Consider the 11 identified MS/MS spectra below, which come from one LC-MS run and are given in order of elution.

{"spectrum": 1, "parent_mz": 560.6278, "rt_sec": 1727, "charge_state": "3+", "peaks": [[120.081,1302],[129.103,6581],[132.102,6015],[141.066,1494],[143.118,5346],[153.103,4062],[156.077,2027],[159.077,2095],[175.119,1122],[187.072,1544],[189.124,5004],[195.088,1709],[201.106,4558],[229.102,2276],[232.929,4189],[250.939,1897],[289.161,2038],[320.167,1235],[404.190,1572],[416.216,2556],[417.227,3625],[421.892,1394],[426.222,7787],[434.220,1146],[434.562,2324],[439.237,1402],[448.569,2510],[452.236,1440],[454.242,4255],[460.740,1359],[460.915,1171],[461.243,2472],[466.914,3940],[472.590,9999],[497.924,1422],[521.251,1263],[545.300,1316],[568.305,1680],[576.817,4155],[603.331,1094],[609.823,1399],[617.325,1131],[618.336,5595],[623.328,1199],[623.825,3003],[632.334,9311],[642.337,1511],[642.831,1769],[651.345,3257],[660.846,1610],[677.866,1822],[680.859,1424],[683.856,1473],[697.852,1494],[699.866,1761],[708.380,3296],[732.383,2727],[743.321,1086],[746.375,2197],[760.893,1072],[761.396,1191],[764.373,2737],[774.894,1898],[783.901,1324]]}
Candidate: RYNSKDRKSQPMGL (99%)
Theoretical neutral mass: 1678.8573 Da; Mass error: +2.5 ppm; Backbone bonds with an ion: 10 of 13; Protein: Zinc-alpha-2-glycoprotein (AZGP1, P25311); Taxon: Homo sapiens
Ions assigned: 132.10 (y1), 189.12 (y2), 434.22 (b3), 454.24 (y12³⁺), 460.74 (b7²⁺), 521.25 (b4), 568.31 (b9²⁺), 623.33 (b10-H2O²⁺), 623.83 (y11²⁺), 632.33 (b10²⁺), 680.86 (b11²⁺), 746.38 (b12²⁺), 764.37 (b6), 774.89 (b13²⁺)

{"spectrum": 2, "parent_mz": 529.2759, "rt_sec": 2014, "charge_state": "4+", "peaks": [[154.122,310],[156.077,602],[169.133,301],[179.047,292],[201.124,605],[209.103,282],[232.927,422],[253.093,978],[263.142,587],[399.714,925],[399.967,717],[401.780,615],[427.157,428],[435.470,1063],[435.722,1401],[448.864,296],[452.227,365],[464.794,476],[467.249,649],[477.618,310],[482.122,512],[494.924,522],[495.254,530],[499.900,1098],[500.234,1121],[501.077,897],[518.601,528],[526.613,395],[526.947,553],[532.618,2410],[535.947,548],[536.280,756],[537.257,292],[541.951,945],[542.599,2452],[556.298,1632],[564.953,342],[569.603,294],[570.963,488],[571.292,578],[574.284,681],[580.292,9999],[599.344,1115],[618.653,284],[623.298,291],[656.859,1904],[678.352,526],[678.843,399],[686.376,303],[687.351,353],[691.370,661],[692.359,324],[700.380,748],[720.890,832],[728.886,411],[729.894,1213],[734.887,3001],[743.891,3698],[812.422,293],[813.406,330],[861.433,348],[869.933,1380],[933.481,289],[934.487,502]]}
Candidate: LKNRFLRPGDDSSHDLML (90%)
Theoretical neutral mass: 2113.0739 Da; Mass error: +0.3 ppm; Backbone bonds with an ion: 8 of 17; Protein: Prostate-specific antigen (KLK3, P07288); Taxon: Homo sapiens
Ions assigned: 253.09 (int. HD), 263.14 (y2), 427.16 (int. DSSH), 464.79 (b7²⁺), 467.25 (b12³⁺), 541.95 (b14³⁺), 580.29 (b15³⁺), 599.34 (b10²⁺), 656.86 (b11²⁺), 691.37 (b12-H2O²⁺), 700.38 (b12²⁺), 734.89 (b13-H2O²⁺), 743.89 (b13²⁺), 812.42 (b14²⁺), 869.93 (b15²⁺)

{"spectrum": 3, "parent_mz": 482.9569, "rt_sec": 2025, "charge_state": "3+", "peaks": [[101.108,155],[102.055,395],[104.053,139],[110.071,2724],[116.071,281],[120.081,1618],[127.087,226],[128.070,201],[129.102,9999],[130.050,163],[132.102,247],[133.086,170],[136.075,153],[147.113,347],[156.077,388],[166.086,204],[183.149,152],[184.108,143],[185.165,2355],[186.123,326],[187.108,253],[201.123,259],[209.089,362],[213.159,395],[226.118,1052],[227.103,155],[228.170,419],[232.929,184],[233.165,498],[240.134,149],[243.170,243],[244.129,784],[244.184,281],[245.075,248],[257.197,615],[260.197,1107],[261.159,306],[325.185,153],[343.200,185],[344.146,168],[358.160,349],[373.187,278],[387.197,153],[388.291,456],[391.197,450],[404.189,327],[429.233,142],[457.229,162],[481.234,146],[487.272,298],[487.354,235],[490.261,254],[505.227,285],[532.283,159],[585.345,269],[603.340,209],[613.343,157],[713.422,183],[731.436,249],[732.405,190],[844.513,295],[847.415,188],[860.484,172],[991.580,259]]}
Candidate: LVDKFLEDVKKL (99%)
Theoretical neutral mass: 1445.8494 Da; Mass error: -0.3 ppm; Backbone bonds with an ion: 8 of 11; Protein: Alpha-1-antitrypsin (SERPINA1, P01009); Taxon: Homo sapiens
Ions assigned: 101.11 (immonium K), 102.06 (immonium E), 120.08 (immonium F), 132.10 (y1), 185.17 (a2), 213.16 (b2), 243.17 (y2-NH3), 244.18 (y4²⁺), 260.20 (y2), 343.20 (int. VDK), 344.15 (int. EDV), 358.16 (int. LED), 388.29 (y3), 391.20 (int. DKF), 457.23 (int. LEDV), 505.23 (int. FLED), 585.35 (b5-H2O), 713.42 (y6-H2O), 731.44 (y6), 844.51 (y7), 991.58 (y8)

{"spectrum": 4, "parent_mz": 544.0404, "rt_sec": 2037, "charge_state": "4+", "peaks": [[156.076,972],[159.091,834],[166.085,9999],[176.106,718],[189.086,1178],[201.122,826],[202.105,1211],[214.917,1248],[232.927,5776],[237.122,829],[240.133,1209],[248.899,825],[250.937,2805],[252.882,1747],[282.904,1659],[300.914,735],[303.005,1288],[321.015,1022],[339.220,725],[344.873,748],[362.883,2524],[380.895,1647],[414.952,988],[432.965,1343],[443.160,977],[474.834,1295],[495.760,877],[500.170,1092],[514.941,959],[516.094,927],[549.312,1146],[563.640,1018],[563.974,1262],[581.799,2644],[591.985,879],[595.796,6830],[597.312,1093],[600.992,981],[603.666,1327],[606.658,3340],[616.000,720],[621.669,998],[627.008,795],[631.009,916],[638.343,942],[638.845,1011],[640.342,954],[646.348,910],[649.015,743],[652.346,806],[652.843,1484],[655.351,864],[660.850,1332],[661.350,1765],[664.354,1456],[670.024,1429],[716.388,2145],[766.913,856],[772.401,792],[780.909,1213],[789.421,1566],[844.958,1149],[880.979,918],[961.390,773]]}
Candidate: YSRTQTPRAELKEKFTAF (90%)
Theoretical neutral mass: 2172.1328 Da; Mass error: -0.1 ppm; Backbone bonds with an ion: 8 of 17; Protein: Prostaglandin-H2 D-isomerase (PTGDS, P41222); Taxon: Homo sapiens
Ions assigned: 166.09 (y1), 237.12 (y2), 495.76 (b8²⁺), 563.64 (b14³⁺), 563.97 (b14³⁺ iso1), 595.80 (b10²⁺), 646.35 (b16³⁺), 652.35 (b11²⁺), 670.02 (b17³⁺), 716.39 (b12²⁺), 772.40 (b13-NH3²⁺), 780.91 (b13²⁺), 844.96 (b14²⁺)

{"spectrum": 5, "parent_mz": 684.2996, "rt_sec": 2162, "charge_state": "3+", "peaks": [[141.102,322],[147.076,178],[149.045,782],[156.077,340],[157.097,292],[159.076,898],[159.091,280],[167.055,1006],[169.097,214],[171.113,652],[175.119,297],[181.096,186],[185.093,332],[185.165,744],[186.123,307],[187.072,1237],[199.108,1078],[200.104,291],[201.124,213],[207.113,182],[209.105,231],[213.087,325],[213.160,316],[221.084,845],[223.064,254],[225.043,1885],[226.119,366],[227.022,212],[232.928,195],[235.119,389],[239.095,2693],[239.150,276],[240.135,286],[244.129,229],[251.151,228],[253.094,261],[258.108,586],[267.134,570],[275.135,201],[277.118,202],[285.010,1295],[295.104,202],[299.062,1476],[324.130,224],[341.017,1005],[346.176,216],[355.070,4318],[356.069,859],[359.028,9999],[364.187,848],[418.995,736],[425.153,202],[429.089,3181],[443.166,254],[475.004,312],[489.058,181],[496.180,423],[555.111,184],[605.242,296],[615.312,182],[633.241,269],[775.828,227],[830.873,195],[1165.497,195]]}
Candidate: DAAQKTDTSHHDQDHPTF (90%)
Theoretical neutral mass: 2049.8777 Da; Mass error: -0.3 ppm; Backbone bonds with an ion: 6 of 17; Protein: Alpha-1-antitrypsin (SERPINA1, P01009); Taxon: Homo sapiens
Ions assigned: 159.08 (a2), 187.07 (b2), 258.11 (b3), 267.13 (y2), 346.18 (y3-H2O), 364.19 (y3), 615.31 (b6), 775.83 (b14²⁺)

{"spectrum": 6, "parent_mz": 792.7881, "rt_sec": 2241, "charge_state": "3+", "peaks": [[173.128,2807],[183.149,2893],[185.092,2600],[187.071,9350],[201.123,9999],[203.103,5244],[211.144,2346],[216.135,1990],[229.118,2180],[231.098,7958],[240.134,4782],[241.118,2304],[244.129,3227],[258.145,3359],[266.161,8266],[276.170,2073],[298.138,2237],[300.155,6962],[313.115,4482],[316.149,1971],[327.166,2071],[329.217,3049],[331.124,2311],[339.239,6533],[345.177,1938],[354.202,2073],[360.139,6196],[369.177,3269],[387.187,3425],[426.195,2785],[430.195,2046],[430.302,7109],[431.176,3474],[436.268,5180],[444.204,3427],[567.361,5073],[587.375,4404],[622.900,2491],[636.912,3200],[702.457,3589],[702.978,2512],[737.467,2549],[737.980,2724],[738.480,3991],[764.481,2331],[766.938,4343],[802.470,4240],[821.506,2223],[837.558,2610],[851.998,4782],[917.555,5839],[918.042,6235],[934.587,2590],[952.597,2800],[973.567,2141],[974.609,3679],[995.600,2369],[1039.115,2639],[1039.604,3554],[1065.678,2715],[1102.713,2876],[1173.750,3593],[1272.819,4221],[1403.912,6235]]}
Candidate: ADLSGVTEEAPLKLSKAVHKAVL (99%)
Theoretical neutral mass: 2375.3424 Da; Mass error: +0.0 ppm; Backbone bonds with an ion: 11 of 22; Protein: Alpha-1-antitrypsin (SERPINA1, P01009); Taxon: Homo sapiens
Ions assigned: 187.07 (b2), 240.13 (int. LSG-H2O), 244.13 (int. SGV), 258.15 (int. LSG), 298.14 (int. EAP), 300.16 (b3), 316.15 (int. DLS), 329.22 (int. KLS), 339.24 (int. PLK), 345.18 (int. SGVT), 360.14 (int. TEE), 369.18 (b4-H2O), 387.19 (b4), 426.20 (b5-H2O), 430.30 (y4), 431.18 (int. TEEA), 436.27 (int. KAVH), 444.20 (b5), 567.36 (y5), 702.46 (y13²⁺), 737.47 (y7), 737.98 (y14²⁺), 738.48 (y14²⁺ iso1), 934.59 (y9-H2O), 952.60 (y9), 1039.12 (y20²⁺), 1065.68 (y10), 1403.91 (y13)

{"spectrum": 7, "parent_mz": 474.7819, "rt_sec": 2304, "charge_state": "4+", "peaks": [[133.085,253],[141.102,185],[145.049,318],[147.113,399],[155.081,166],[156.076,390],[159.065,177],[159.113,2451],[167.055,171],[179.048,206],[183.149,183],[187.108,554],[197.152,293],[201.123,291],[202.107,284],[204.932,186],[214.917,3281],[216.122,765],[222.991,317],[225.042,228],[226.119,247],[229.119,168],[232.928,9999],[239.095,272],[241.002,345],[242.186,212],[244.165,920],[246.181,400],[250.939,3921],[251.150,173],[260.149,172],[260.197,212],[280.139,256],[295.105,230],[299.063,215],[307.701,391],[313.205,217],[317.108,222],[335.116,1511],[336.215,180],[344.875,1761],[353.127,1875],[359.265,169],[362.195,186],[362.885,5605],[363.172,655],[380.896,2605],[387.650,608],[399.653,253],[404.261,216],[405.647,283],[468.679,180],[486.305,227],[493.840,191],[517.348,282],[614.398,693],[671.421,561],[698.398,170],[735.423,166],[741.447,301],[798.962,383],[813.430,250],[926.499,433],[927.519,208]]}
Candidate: SVIDQSRVLNLGPITRK (90%)
Theoretical neutral mass: 1895.0952 Da; Mass error: +1.7 ppm; Backbone bonds with an ion: 8 of 16; Protein: Uromodulin (UMOD, P07911); Taxon: Homo sapiens
Ions assigned: 147.11 (y1), 159.11 (a2), 187.11 (b2), 307.70 (y5²⁺), 336.22 (y6²⁺), 404.26 (y3), 517.35 (y4), 614.40 (y5), 671.42 (y6), 741.45 (y13²⁺), 798.96 (y14²⁺)

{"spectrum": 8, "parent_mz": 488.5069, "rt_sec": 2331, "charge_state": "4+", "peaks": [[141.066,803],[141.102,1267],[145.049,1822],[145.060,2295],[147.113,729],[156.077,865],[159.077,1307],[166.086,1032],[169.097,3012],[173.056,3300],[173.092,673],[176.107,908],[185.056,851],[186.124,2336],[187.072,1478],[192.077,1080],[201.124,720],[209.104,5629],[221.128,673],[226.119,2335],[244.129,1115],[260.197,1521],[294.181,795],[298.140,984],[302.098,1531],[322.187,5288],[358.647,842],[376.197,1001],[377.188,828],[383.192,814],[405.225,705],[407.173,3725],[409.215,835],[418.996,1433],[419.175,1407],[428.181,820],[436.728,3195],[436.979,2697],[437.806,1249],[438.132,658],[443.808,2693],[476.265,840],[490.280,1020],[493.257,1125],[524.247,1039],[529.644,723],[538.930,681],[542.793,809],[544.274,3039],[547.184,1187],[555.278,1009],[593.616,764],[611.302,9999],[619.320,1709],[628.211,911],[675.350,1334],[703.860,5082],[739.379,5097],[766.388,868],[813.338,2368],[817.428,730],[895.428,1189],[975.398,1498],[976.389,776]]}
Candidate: AHLPAEFTPAVHASLDKF (99%)
Theoretical neutral mass: 1949.9999 Da; Mass error: -0.7 ppm; Backbone bonds with an ion: 9 of 17; Protein: Hemoglobin subunit alpha (HBA1, P69905); Taxon: Homo sapiens
Ions assigned: 166.09 (y1), 209.10 (b2), 294.18 (y2), 322.19 (b3), 490.28 (b5), 542.79 (y10²⁺), 619.32 (b6), 766.39 (b7), 817.43 (y7)

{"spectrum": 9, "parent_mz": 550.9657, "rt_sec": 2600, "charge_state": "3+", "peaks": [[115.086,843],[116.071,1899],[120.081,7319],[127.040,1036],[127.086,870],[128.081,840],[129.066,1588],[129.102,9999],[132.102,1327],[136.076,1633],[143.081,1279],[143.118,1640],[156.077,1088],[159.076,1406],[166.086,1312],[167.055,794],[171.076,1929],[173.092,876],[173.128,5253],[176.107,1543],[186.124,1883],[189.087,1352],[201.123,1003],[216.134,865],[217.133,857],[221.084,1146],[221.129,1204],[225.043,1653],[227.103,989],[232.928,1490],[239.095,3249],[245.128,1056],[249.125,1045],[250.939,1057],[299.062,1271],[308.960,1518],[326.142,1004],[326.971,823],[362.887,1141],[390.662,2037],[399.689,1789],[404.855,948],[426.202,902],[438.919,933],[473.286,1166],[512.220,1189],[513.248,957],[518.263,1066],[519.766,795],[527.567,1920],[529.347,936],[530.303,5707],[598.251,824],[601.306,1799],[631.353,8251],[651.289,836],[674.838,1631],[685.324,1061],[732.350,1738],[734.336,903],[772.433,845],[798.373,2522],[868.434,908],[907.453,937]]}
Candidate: FTSKADLSGITGARNL (90%)
Theoretical neutral mass: 1649.8737 Da; Mass error: +1.0 ppm; Backbone bonds with an ion: 6 of 15; Protein: Alpha-1-antichymotrypsin (SERPINA3, P01011); Taxon: Homo sapiens
Ions assigned: 120.08 (immonium F), 132.10 (y1), 221.13 (a2), 249.13 (b2), 473.29 (y4), 518.26 (b5-NH3), 530.30 (y5), 631.35 (y6), 907.45 (b9)

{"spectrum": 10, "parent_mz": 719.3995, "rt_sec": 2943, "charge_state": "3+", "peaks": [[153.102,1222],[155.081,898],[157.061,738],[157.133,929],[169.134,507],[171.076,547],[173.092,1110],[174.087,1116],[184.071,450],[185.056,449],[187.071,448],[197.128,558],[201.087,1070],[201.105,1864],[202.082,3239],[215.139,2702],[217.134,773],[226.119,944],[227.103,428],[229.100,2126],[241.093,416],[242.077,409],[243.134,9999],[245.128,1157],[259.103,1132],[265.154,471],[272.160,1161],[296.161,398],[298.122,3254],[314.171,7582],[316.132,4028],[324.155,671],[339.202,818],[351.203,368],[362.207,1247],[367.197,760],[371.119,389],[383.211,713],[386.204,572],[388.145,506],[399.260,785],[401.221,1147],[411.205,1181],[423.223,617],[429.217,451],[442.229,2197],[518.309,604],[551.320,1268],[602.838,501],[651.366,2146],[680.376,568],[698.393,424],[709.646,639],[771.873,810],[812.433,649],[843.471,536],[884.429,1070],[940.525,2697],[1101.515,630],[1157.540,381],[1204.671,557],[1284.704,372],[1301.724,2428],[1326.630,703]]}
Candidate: LEAIPMSIPPEVKFNKPFV (90%)
Theoretical neutral mass: 2155.1751 Da; Mass error: +0.7 ppm; Backbone bonds with an ion: 6 of 18; Protein: Alpha-1-antitrypsin (SERPINA1, P01009); Taxon: Homo sapiens
Ions assigned: 215.14 (a2), 243.13 (b2), 265.15 (y2), 296.16 (b3-H2O), 298.12 (int. PMS-H2O), 314.17 (b3), 316.13 (int. PMS), 324.16 (int. PPE), 362.21 (y3), 423.22 (int. PPEV), 429.22 (int. IPMS), 518.31 (int. KFNK), 551.32 (int. PPEVK), 602.84 (y10²⁺), 651.37 (y11²⁺), 1204.67 (y10), 1284.70 (y11-NH3), 1301.72 (y11)

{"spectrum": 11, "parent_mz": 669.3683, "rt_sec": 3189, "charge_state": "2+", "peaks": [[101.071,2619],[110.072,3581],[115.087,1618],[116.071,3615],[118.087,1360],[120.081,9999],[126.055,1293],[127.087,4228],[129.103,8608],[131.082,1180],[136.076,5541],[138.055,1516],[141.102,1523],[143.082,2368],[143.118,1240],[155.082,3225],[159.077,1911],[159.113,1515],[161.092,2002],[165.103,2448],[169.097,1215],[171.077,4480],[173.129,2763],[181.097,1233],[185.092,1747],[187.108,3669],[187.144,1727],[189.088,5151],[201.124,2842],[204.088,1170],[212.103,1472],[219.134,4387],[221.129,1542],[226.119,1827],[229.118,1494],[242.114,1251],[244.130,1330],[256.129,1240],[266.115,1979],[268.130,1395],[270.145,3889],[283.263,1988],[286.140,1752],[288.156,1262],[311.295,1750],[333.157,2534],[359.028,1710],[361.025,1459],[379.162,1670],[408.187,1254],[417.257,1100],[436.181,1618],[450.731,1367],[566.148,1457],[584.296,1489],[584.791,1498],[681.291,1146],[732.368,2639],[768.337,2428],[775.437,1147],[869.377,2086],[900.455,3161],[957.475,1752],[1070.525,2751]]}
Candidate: ASLDKFLASVSTV (90%)
Theoretical neutral mass: 1336.7238 Da; Mass error: -1.3 ppm; Backbone bonds with an ion: 4 of 12; Protein: Hemoglobin subunit alpha (HBA1, P69905); Taxon: Homo sapiens
Ions assigned: 118.09 (y1), 120.08 (immonium F), 131.08 (a2), 159.08 (b2), 201.12 (y2-H2O), 219.13 (y2), 288.16 (y3-H2O), 775.44 (b7)

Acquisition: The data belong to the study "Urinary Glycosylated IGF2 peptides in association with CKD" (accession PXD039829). Sample origin: Homo sapiens. Urine from two healthy volunteers and eight chronic kidney disease patients was analysed by CE-MS/MS to identify naturally occurring O-linked glycopeptides, mainly from IGF2. The design is a small discovery set, with associations tested in a separate large urinary peptide database. Recorded for this sample: material: urine; method: CE-MS/MS, Orbitrap Velos, positive mode, HCD. Protease: none.